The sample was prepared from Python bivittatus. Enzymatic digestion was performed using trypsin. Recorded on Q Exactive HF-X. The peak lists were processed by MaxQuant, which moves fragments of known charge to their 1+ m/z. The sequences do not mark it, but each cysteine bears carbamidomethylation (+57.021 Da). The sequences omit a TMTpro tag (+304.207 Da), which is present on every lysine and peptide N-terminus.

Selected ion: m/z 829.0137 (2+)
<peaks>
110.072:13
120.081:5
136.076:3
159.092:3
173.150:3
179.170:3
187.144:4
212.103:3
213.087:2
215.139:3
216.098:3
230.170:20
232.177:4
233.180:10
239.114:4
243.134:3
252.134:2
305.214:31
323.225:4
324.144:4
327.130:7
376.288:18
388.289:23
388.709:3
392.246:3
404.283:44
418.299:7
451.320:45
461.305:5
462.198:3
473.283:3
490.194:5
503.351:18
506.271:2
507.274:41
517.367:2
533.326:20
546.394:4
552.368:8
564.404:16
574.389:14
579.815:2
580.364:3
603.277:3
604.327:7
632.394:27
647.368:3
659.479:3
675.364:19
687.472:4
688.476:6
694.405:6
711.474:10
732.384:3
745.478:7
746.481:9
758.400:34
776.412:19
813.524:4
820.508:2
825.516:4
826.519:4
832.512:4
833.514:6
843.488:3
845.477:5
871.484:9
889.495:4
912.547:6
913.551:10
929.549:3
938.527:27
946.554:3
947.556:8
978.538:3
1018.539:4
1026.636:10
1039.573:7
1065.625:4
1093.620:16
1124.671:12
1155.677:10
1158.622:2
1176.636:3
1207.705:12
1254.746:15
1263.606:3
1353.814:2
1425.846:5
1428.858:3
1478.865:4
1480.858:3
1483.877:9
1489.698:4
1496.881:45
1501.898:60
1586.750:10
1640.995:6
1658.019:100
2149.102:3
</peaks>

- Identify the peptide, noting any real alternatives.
  VVELSNFLK
Confidence: 99%

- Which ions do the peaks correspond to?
  451.320 [y1], 404.283 [b1], 305.214 [cleaved tag], 632.394 [b3], 503.351 [b2], 376.288 [a1], 1093.620 [b7], 564.404 [y2], 711.474 [y3], 745.478 [b4], 912.547 [y5], 120.081 [imm(F)], 832.512 [b5], 1065.625 [a7], 546.394 [y2-H2O], 826.519 [y4 iso1], 825.516 [y4], 946.554 [b6]

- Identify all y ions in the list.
  y1, y2, y3, y4 and y5.

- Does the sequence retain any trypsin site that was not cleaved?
  No.

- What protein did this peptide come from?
  Proteasome activator complex subunit 1 (PSME1, A0A9F3QSS2), residues 25 to 33.

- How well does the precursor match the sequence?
  Calculated m/z 829.0126 implies an error of +1.3 ppm.